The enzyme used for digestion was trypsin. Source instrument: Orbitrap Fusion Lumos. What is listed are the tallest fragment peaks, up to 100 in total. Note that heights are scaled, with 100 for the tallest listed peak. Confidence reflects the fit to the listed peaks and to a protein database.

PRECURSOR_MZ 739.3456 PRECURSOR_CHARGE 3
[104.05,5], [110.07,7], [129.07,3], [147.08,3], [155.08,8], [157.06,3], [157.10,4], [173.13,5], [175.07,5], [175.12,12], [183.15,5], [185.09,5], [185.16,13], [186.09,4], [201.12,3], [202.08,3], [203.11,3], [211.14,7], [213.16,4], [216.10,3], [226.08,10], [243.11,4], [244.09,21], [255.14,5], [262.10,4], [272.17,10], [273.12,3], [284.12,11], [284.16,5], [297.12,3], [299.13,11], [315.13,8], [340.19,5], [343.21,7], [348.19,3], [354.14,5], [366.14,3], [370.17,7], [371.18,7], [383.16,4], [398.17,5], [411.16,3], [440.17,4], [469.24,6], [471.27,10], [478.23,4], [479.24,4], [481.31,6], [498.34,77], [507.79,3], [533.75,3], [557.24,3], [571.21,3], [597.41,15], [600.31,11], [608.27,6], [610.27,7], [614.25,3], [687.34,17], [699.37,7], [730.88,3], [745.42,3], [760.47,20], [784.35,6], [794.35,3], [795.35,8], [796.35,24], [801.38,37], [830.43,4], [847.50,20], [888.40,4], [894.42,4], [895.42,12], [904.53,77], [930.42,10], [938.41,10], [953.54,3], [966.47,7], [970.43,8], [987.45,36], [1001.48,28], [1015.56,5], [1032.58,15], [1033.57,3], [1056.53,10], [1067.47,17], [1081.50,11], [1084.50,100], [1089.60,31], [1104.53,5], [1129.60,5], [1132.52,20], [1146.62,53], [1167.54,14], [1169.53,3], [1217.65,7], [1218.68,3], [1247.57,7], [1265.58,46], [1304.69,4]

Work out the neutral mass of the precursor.
2215.015 Da, the result of (m/z minus 1.00728) times 3.

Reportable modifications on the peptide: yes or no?
The answer is no.

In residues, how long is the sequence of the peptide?
20 residues long.

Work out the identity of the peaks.
175.12 y1 +R | 272.17 y2 +P | 343.21 y3 +A | 471.27 y4 +Q | 600.31 y5 +E | 687.34 y6 +S | 801.38 y7 +N | 930.42 y8 +E | 987.45 y9 +G | 1084.50 y10 +P | 608.27 y11²⁺ +M | 201.12 b2 +IS | 699.37 b6 | 830.43 b7 +M | 1001.48 b9 +NG | 1132.52 b10 +M | 255.14 y2-NH3 | 784.35 y7-NH3 | 970.43 y9-NH3 | 1067.47 y10-NH3 | 533.75 y10-H2O²⁺ | 284.16 b3-H2O | 173.13 a2 | 1104.53 a10 | 284.12 PGE internal | 398.17 PGEN internal | 104.05 Imm-M | 110.07 Imm-H

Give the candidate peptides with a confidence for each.
ISTFLHMNGMPGENSEQAPR (confident)

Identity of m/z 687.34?
Identity of m/z 687.34: y6 - the last 6 residues (SEQAPR), charge 1+.

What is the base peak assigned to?
Peak m/z 1084.50 -> y10: the last 10 residues (PGENSEQAPR), charge 1+.

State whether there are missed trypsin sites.
No missed cleavages.